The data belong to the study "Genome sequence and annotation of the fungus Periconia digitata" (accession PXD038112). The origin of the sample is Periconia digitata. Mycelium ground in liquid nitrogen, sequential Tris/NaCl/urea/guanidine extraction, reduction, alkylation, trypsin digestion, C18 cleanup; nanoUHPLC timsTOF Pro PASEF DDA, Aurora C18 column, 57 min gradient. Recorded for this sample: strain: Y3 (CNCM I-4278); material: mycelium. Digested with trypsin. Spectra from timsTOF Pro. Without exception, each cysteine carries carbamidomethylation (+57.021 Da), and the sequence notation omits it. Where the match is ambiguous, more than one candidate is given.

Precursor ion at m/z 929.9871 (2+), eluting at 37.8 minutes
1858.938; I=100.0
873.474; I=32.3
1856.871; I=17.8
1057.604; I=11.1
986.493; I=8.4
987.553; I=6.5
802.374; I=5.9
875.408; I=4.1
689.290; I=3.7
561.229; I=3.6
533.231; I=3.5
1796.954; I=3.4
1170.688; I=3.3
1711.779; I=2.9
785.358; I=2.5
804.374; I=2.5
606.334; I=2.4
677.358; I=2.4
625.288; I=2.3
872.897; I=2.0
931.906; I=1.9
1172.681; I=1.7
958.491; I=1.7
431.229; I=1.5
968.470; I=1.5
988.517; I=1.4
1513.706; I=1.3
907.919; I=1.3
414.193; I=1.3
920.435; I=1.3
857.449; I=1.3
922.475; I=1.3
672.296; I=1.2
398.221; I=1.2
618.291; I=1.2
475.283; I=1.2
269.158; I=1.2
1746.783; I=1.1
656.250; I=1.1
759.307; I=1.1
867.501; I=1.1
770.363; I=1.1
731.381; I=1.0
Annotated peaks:
475.283	y4
606.334	y5
677.358	y6
873.474	y8
1057.604	y10
1170.688	y11
561.229	b6
689.290	b7
802.374	b8
986.493	b10
625.288	b7-CH4SO
785.358	b8-NH3
968.470	b10-H2O
Leading candidate: GGAM[Oxidation]DLQIALPVAMTNLK 0.90
PTMs: oxidation on M4 | Error: -5.2 ppm | Intensity explained: 32% | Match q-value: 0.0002 | Species: Periconia digitata | Residues the ladder does not order: G1-L6, A9-L10, P11-V12, T15-K18